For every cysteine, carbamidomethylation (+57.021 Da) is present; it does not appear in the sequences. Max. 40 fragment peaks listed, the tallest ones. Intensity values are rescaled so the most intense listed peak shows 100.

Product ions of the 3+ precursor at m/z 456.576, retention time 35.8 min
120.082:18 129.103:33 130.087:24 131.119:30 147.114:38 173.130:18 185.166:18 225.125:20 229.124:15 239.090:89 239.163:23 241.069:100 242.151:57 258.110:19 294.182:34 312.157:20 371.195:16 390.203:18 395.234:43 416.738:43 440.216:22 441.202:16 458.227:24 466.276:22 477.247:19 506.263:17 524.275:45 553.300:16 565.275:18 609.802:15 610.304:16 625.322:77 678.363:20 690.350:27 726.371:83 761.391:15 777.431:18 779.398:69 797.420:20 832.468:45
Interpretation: LQESLATTETFK (prob. 0.99)
PTMs: none | Theoretical neutral mass: 1366.6980 Da | Intensity explained: 54% | Backbone bonds with an ion: 9 of 11 | Neutral mass: 1366.706 Da | Order not fixed by the main ion series: L1-Q2, L5-A6
What each peak is: 147.114 y1, 294.182 y2, 395.234 y3, 524.275 y4, 625.322 y5, 726.371 y6, 242.151 b2, 371.195 b3, 458.227 b4, 129.103 y1-H2O, 130.087 y1-NH3, 506.263 y4-H2O, 779.398 y7-H2O, 390.203 y7-H2O++, 225.125 b2-NH3, 440.216 b4-H2O, 441.202 b4-NH3, 553.300 b5-H2O, 258.110 internal QE, 120.082 imm(F)

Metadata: The sample originates from Homo sapiens. The proteins underwent trypsin digestion. Fragmentation | HCD.